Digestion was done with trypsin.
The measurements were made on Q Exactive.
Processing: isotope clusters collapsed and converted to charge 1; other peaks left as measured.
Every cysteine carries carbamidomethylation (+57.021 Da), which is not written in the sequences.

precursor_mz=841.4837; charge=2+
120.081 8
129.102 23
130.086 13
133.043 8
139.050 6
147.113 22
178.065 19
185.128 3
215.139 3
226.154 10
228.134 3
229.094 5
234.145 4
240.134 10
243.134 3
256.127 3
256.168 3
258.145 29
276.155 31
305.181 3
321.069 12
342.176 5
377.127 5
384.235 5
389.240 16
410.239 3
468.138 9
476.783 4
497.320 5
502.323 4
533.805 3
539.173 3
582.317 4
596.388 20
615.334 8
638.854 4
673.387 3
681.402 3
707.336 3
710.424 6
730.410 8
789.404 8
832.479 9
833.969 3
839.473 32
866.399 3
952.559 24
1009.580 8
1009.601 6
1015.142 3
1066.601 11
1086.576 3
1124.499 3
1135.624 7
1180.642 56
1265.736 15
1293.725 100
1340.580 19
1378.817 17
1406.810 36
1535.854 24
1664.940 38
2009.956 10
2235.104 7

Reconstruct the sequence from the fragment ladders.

The neutral mass of the precursor (m/z 841.4837, 2+) is 1680.953 Da.

From a start of water plus a proton (19.018), the y ions read from the C-terminal end:
y1 147.113: +128.095 = K
y2 276.155: +129.042 = E
y3 389.240: +113.085 = L/I
y4 502.323: +113.083 = L/I
y6 673.387: +171.064 = a gap (could be G + N, in either order)
y7 730.410: +57.023 = G
y? 1086.576: +356.166 = a gap, not read here
MH+ minus the last y ion: 595.38 = a gap, not read here

Starting from a proton (1.007), the b series reads from the N-terminus:
b? 384.235: +383.228 = a gap, not read here
b? 497.320: +113.085 = L/I
b? 596.388: +99.068 = V
b? 710.424: +114.036 = N
b? 839.473: +129.049 = E
b? 952.559: +113.086 = L/I
b? 1009.580: +57.021 = G
b? 1066.601: +57.021 = G
b? 1180.642: +114.041 = N
b? 1293.725: +113.083 = L/I
b? 1406.810: +113.085 = L/I
b? 1535.854: +129.044 = E
Delta (MH+ - H2O - last b): 128.10 = K

Together the steps give [383.228 Da]LVNELGGNLLEK, with each open stretch written as its mass. Leu and Ile weigh the same, so both are written L.

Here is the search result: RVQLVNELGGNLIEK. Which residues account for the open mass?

383.228 = RVQ (calculated 383.228)
Its calculated mass is 1680.952 Da, and the precursor gives 1680.953.

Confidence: confident
Matched peaks: 1293.725 b_12, 1180.642 b_11, 1406.810 b_13, 839.473 b_7, 276.155 y_2, 258.145 y_2-H2O, 1535.854 b_14, 952.559 b_8, 129.102 y_1-H2O, 147.113 y_1, 596.388 b_5, 1378.817 a_13, 389.240 y_3, 1265.736 a_12, 130.086 y_1-NH3, 1066.601 b_10, 832.479 precursor-H2O++, 730.410 y_7, 1009.580 b_9, 710.424 b_6, 229.094 int GGN, 497.320 b_4, 342.176 int LGGN, 384.235 b_3, 502.323 y_4, 638.854 b_12-NH3++, 476.783 b_8++, 582.317 b_11-NH3++, 1086.576 y_10, 673.387 y_6, 243.134 int EL, 228.134 int VQ, 215.139 int EL-CO, 533.805 b_10++